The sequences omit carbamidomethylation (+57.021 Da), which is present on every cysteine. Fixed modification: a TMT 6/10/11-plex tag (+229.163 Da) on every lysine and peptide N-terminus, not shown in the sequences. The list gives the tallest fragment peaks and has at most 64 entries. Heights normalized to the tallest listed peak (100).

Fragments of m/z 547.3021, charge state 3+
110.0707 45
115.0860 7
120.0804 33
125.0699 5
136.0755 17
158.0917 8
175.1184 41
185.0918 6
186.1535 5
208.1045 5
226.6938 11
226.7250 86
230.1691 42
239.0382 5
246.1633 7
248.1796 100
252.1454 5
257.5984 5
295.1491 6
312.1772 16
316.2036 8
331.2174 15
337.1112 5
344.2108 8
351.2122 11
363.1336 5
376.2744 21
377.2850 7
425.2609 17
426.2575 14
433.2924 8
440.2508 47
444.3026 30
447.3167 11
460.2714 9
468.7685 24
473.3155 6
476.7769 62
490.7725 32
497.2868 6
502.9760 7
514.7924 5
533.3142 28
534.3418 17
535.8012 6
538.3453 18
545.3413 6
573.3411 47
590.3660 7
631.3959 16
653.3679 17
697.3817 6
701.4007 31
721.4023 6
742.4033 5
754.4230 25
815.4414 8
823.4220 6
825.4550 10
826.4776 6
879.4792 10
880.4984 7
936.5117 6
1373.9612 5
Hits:
1. TLEQNATDIIHR	firm
Formula: C67[13C]4H119N20[15N]O23
Monoisotopic mass: 1638.8892 Da
Precursor mass error: -2.9 ppm
Explained intensity: 34%
Backbone bonds with an ion: 11 of 11
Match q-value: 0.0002
Observed mass: 1638.884 Da
Fragment annotation:
ion	m/z
imm(H)	110.0707
y1-NH3	158.0917
y1	175.1184
tag ion	230.1691
y2-NH3	295.1491
y2	312.1772
b1	331.2174
y3	425.2609
b2	444.3026
y4	538.3453
b3	573.3411
y5	653.3679
b4	701.4007
y6	754.4230
b5	815.4414
y7	825.4550

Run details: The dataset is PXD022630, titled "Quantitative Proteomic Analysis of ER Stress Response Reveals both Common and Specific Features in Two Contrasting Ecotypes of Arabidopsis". Source organism: Arabidopsis thaliana. Protease: trypsin. Spectra were recorded on Q Exactive using HCD fragmentation.